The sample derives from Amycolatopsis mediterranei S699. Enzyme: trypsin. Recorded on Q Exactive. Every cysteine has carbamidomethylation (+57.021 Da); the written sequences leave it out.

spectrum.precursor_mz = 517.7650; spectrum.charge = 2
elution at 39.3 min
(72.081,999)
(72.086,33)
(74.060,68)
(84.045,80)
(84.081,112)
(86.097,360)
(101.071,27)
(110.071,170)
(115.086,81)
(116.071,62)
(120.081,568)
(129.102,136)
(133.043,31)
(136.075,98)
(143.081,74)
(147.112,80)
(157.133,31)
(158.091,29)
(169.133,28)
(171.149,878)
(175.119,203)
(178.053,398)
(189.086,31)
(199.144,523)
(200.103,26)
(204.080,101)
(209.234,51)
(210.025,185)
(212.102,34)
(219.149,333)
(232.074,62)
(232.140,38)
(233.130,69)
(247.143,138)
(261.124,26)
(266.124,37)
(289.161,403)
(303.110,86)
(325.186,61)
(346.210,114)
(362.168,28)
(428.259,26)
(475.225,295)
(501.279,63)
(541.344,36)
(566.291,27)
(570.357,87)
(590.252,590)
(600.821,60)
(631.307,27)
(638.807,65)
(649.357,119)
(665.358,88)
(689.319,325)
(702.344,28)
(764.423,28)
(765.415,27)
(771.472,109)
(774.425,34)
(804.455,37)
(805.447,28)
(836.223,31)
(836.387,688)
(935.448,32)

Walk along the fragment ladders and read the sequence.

Precursor m/z 517.7650, charge 2+, neutral mass 1033.515 Da.

y ions: C-terminus first, starting mass water plus a proton (19.018):
y1 175.119: +156.101 = R
y2 289.161: +114.042 = N
y(n) 475.225: +186.064 = a gap, perhaps W, or A + D, or E + G
y(n) 590.252: +115.027 = D
y(n) 689.319: +99.067 = V
y(n) 836.387: +147.068 = F
y(n) 935.448: +99.061 = V
Subtract the last y ion from the whole peptide (MH+): 99.07 = V

b series read N-terminus first; origin at a proton (1.007):
b2 199.144: +198.137 = tentatively V + V
b3 346.210: +147.066 = F

Putting the steps together: VVFVD[186.064]NR. This is not a full sequence.

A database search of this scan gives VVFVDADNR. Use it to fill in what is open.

The gap of 186.064 is AD, calculated 186.064.
Peptide mass: 1033.519 Da (calculated).

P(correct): 99%
Annotated peaks:
  175.119 y(1)
  289.161 y(2)
  475.225 y(4)
  590.252 y(5)
  689.319 y(6)
  836.387 y(7)
  935.448 y(8)
  199.144 b(2)
  346.210 b(3)
  158.091 y(1)-NH3
  171.149 a(2)
  219.149 internal VF-CO
  247.143 internal VF
  362.168 internal FVD
  72.081 imm(V)
  120.081 imm(F)